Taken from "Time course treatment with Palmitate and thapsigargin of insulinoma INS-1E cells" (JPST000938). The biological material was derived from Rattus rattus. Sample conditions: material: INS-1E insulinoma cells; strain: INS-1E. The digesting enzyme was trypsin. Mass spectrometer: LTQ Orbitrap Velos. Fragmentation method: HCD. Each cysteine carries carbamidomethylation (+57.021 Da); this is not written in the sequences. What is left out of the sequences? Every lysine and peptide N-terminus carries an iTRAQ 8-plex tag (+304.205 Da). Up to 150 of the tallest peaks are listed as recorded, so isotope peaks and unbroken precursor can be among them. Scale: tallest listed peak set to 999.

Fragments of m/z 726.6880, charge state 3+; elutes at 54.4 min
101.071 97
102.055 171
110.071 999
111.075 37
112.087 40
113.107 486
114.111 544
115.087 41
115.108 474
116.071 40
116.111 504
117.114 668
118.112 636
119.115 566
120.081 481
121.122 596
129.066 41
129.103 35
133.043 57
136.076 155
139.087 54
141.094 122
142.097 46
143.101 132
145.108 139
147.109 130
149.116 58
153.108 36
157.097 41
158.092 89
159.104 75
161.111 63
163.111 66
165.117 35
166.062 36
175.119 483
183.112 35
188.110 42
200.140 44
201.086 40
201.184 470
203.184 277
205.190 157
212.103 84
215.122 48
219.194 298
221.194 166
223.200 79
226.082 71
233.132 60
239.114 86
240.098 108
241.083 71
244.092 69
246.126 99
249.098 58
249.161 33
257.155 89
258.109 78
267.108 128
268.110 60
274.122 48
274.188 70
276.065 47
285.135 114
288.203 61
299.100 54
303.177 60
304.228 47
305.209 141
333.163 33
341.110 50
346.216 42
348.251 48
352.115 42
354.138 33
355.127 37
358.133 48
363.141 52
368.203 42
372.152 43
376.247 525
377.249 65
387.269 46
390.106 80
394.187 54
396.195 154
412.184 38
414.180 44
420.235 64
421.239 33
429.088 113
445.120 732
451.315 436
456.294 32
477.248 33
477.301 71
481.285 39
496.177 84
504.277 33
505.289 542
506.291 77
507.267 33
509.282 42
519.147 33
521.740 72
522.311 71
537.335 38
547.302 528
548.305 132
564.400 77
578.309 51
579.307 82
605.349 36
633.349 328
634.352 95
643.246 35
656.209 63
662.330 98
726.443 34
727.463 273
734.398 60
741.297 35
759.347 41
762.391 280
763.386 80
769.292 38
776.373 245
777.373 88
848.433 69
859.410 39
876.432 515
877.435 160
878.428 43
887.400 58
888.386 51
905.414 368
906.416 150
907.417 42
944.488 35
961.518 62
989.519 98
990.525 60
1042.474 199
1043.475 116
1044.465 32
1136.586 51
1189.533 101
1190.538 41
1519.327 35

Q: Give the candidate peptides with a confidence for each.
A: {"AEQENLFHENDCIVR": "99%"}

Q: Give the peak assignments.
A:
* 110.07 = imm(H)
* 117.11 = reporter
* 118.11 = reporter
* 121.12 = reporter
* 119.12 = reporter
* 114.11 = reporter
* 505.29 = b2
* 547.30 = y4
* 376.25 = b1
* 876.43 = b5
* 116.11 = reporter
* 113.11 = reporter
* 175.12 = y1
* 115.11 = reporter
* 905.41 = y7
* 633.35 = b3
* 762.39 = b4
* 776.37 = y6
* 1042.47 = y8
* 102.06 = imm(E)
* 877.44 = b5 13C
* 906.42 = y7 13C
* 305.21 = tag ion
* 548.31 = y4 13C
* 267.11 = internal HE
* 1043.48 = y8 13C
* 285.14 = internal FH
* 240.10 = internal EQ-H2O
* 1189.53 = y9
* 246.13 = internal CI-CO
* 662.33 = y5
* 989.52 = b6
* 101.07 = imm(Q)
* 634.35 = b3 13C
* 257.16 = y2-NH3
* 158.09 = y1-NH3
* 777.37 = y6 13C
* 239.11 = internal HE-CO
* 496.18 = internal HEND
* 763.39 = b4 13C
* 390.11 = internal NDC
* 258.11 = internal EQ
* 506.29 = b2 13C
* 521.74 = y8^2
* 477.30 = a2
* 226.08 = internal EN-H2O
* 274.19 = y2
* 244.09 = internal EN
* 848.43 = a5
* 377.25 = b1 13C
* 961.52 = a6
* 990.53 = b6 13C
* 734.40 = a4
* 887.40 = y7-H2O
* 249.10 = internal HE-H2O
* 133.04 = imm(C(cam))
* 1136.59 = b7
* 888.39 = y7-NH3
* 274.12 = internal CI
* 348.25 = a1
* 276.07 = internal DC
* 387.27 = y3
* 414.18 = internal FHE
* 372.15 = internal QEN
* 878.43 = b5 13C2
* 907.42 = y7 13C2
* 759.35 = y6-NH3
* 1190.54 = y9 13C
* 112.09 = imm(R-NH3)
* 859.41 = b5-NH3
* 111.08 = imm(H) 13C
* 605.35 = a3
* 519.15 = internal ENDC
* 354.14 = internal QEN-H2O
* 1044.47 = y8 13C2